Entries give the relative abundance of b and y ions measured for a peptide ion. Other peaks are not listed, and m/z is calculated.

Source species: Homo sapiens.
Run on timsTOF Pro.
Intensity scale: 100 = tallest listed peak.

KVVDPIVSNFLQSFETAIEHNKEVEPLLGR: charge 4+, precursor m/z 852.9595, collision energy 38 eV
- (327.239, 39) b3
- (376.239, 52) b7^2
- (419.755, 49) b8^2
- (442.266, 100) b4
- (539.319, 17) b5
- (550.311, 60) b10^2
- (555.361, 40) y5
- (646.359, 43) y11^2
- (652.403, 20) b6
- (670.882, 47) b12^2
- (684.404, 18) y6
- (710.881, 62) y12^2
- (714.398, 34) b13^2
- (751.471, 21) b7
- (767.423, 51) y13^2
- (783.472, 26) y7
- (802.941, 37) y14^2
- (838.503, 57) b8
- (853.465, 41) y15^2
- (917.987, 42) y16^2
- (952.546, 36) b9
- (991.521, 44) y17^2
- (1035.037, 64) y18^2
- (1099.066, 37) y19^2
- (1099.615, 59) b10
- (1154.653, 11) y10
- (1155.608, 40) y20^2
- (1291.712, 13) y11

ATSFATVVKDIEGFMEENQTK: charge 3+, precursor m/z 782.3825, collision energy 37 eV
- (248.160, 66) y2
- (440.197, 97) y7^2
- (478.230, 66) b5
- (490.262, 47) y4
- (513.732, 100) y8^2
- (579.277, 29) b6
- (619.305, 86) y5
- (631.835, 32) b12^2
- (748.347, 26) y6
- (777.414, 78) b8
- (799.400, 31) b15^2
- (834.401, 38) y14^2
- (879.388, 58) y7
- (883.935, 94) y15^2
- (934.459, 73) y16^2
- (969.977, 62) y17^2
- (1020.536, 21) b10
- (1026.456, 38) y8
- (1043.512, 64) y18^2
- (1083.478, 82) y9
- (1087.028, 53) y19^2
- (1133.620, 21) b11
- (1212.520, 30) y10

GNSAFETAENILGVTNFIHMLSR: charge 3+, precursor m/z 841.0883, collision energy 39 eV
- (330.141, 100) b4
- (477.209, 67) b5
- (637.837, 70) y11^2
- (643.334, 59) y5
- (694.379, 100) y12^2
- (756.419, 36) y6
- (778.337, 49) b8
- (872.464, 71) y15^2
- (903.487, 23) y7
- (907.983, 93) y16^2
- (958.507, 77) y17^2
- (1023.028, 83) y18^2
- (1096.562, 60) y19^2
- (1175.597, 59) y21^2
- (1217.646, 50) y10
- (1274.667, 44) y11

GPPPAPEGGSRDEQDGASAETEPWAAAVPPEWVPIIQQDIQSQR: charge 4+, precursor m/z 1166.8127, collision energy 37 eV
- (390.210, 46) y3
- (501.752, 61) y8^2
- (502.251, 52) b11^2
- (518.268, 51) y4
- (558.294, 95) y9^2
- (631.352, 32) y5
- (663.362, 100) y11^2
- (746.379, 45) y6
- (809.858, 83) b17^2
- (874.438, 34) y7
- (967.510, 56) y16^2
- (1002.496, 32) y8
- (1068.459, 81) b22^2
- (1115.580, 6) y9
- (1228.664, 12) y10
- (1316.581, 51) b27^2
- (1325.717, 38) y11
- (1366.115, 66) b28^2
- (1527.689, 44) b31^2

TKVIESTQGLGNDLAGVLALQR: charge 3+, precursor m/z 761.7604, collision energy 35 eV
- (416.262, 57) y3
- (442.302, 45) b4
- (487.299, 95) y4
- (571.345, 53) b5
- (600.383, 57) y5
- (672.344, 59) b13^2
- (756.473, 100) y7
- (762.928, 98) y15^2
- (792.915, 65) b16^2
- (827.510, 42) y8
- (887.483, 26) b8
- (944.505, 60) b9
- (1057.589, 67) b10
- (1343.680, 51) b13

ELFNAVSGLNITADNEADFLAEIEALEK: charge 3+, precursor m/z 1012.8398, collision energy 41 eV
- (243.134, 76) b2
- (276.155, 79) y2
- (389.239, 30) y3
- (390.202, 88) b3
- (460.277, 42) y4
- (504.245, 42) b4
- (575.282, 76) b5
- (581.821, 78) y10^2
- (589.319, 54) y5
- (639.335, 40) y11^2
- (674.351, 56) b6
- (702.403, 46) y6
- (761.383, 62) b7
- (818.404, 30) b8
- (831.446, 46) y7
- (902.483, 100) y8
- (931.488, 63) b9
- (939.952, 68) y17^2
- (1015.567, 44) y9
- (1045.531, 34) b10
- (1053.516, 72) y19^2
- (1110.057, 20) y20^2
- (1158.615, 31) b11
- (1162.635, 44) y10
- (1182.084, 31) y22^2
- (1277.662, 41) y11
- (1348.699, 15) y12
- (1445.727, 42) b14
- (1477.742, 31) y13

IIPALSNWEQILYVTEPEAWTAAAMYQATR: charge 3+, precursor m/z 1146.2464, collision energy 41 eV
- (395.265, 82) b4
- (475.262, 85) y4
- (638.326, 100) y5
- (709.424, 16) b7
- (769.366, 32) y6
- (783.872, 63) y14^2
- (840.403, 41) y7
- (911.440, 39) y8
- (948.451, 73) y17^2
- (982.477, 82) y9
- (1083.525, 40) y10
- (1086.525, 14) y19^2
- (1269.604, 36) y11
- (1364.657, 31) y23^2
- (1378.773, 65) b12
- (1640.905, 28) b14